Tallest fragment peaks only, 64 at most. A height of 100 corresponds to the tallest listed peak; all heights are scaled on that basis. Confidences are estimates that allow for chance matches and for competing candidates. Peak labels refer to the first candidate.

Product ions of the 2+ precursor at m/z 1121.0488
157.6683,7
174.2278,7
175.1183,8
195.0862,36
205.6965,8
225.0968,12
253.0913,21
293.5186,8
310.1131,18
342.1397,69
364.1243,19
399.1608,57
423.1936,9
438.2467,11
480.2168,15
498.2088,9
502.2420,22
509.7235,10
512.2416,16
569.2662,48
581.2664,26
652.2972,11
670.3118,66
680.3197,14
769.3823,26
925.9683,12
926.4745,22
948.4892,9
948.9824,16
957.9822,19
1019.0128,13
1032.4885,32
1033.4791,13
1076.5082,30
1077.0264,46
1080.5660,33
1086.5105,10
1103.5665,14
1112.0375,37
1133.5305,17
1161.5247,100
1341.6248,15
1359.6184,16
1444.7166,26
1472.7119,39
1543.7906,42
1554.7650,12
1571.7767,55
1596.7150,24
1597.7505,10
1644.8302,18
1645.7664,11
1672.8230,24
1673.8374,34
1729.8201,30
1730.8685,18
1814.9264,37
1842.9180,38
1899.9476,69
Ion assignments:
ion	m/z
int GH	195.0862
int HD-CO	225.0968
int HD	253.0913
int GHD	310.1131
y(3)	342.1397
y(4)	399.1608
int LGHD	423.1936
b(4)	502.2420
y(5)	512.2416
y(6)	569.2662
b(10) 2+	581.2664
y(7)-H2O	652.2972
y(7)	670.3118
b(12) 2+	680.3197
y(8)	769.3823
y(18) 2+	948.4892
y(18) 2+ 13C	948.9824
b(19) 2+	1019.0128
b(9)	1032.4885
b(20) 2+	1076.5082
y(11)	1080.5660
parent-H2O 2+	1112.0375
a(10)	1133.5305
b(10)	1161.5247
b(12)-H2O	1341.6248
b(12)	1359.6184
a(13)	1444.7166
b(13)	1472.7119
a(14)	1543.7906
b(14)-NH3	1554.7650
b(14)	1571.7767
a(15)	1644.8302
b(15)	1672.8230
b(15) 13C	1673.8374
b(16)	1729.8201
a(17)	1814.9264
b(17)	1842.9180
b(18)	1899.9476
Sequences that fit: {"VMDRPGNYVEPTIVTGLGHDA": "99%"}
Modifications: none
Elemental formula: C97H153N27O32S
Monoisotopic mass: 2240.0896 Da
Precursor mass error: -2.9 ppm
Share of listed intensity explained: 80%
Source protein: Alpha-aminoadipic semialdehyde dehydrogenase (ALDH7A1, P49419)
Protein positions: 401-421
Organism: Homo sapiens
Measured neutral mass: 2240.083 Da
Termini: one end was not made by the enzyme
Order taken from the database: V1-D3, P5-V9, P11-T12

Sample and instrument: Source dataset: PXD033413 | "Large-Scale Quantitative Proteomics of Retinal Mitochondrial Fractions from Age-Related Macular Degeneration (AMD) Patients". Organism of origin: Homo sapiens. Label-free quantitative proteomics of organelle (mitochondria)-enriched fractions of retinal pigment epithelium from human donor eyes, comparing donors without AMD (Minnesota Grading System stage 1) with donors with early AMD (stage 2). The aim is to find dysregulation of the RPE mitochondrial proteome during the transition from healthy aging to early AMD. Sample conditions: material: retinal pigment epithelium, organelle-enriched fraction; clinical group: no AMD (Minnesota Grading System stage 1). Proteolysis: trypsin. Run on Orbitrap Fusion Lumos.